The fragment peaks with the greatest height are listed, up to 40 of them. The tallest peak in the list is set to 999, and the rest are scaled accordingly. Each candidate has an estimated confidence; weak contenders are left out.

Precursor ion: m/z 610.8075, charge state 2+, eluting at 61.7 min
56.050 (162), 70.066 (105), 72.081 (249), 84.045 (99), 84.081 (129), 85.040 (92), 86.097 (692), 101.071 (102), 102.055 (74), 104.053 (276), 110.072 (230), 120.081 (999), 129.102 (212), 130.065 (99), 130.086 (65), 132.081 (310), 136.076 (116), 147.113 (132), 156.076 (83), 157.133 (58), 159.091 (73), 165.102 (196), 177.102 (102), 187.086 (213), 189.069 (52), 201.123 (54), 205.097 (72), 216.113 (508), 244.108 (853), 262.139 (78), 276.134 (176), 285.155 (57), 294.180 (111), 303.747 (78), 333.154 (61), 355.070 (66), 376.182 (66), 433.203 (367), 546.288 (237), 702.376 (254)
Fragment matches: 72.081 is Imm-V, 84.045 is Imm-Q-NH3, 84.081 is Imm-K-NH3, 86.097 is Imm-L/I, 101.071 is Imm-Q, 120.081 is Imm-F, 129.102 is y1-H2O, 130.086 is y1-NH3, 147.113 is y1, 159.091 is Imm-W, 216.113 is a2, 244.108 is b2, 262.139 is y2, 276.134 is int(FQ), 285.155 is int(QGV), 333.154 is int(FQG), 376.182 is y3, 433.203 is y4, 546.288 is y5, 702.376 is y7
Candidate peptides: {"GWFQGVLGNDK": "99%"}
Modifications: none
Elemental formula: C56H81N15O16
Cleavages seen: 7 of 10
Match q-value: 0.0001

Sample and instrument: The sample comes from Fructobacillus tropaeoli. Recorded for this sample: strain: CRL 2034; material: cell-free extract; medium: MRSf; time: 24 h growth; extract: size-exclusion chromatography selenium peak fraction, trypsin digest. Protein cleavage by trypsin. Fragmentation was carried out by HCD, with Q Exactive HF as the instrument.